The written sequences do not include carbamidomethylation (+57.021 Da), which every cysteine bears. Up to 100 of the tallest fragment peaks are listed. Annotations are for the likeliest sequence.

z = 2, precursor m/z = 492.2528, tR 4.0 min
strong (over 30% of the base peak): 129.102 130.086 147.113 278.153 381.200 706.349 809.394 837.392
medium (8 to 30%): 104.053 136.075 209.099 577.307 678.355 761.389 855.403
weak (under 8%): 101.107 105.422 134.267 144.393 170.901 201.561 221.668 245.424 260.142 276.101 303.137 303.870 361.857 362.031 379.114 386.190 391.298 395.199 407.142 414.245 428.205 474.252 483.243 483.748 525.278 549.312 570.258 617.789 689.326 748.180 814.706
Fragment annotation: 147.113 y1; 278.153 y2; 570.258 y4; 414.245 b3; 577.307 b4; 706.349 b5; 837.392 b6; 129.102 y1-H2O; 130.086 y1-NH3; 260.142 y2-H2O; 689.326 b5-NH3; 549.312 a4; 678.355 a5; 809.394 a6; 483.243 parent-H2O^2+; 101.107 K immonium; 104.053 M immonium; 136.075 Y immonium
Best candidate: RKEYEMK
Probability correct: 0.90
Mass error: +0.5 ppm
Explained intensity: 74%
Cleavages seen: 4 of 6
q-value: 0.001
Precursor neutral mass: 982.491 Da

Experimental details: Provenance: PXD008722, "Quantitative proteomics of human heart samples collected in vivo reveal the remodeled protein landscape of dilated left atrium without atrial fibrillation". Species of origin: Homo sapiens. Experimental condition: material: right atrium biopsy; clinical group: mitral valve regurgitation; fraction: 10. The proteins underwent trypsin digestion. MS/MS on Q Exactive, fragmentation by HCD.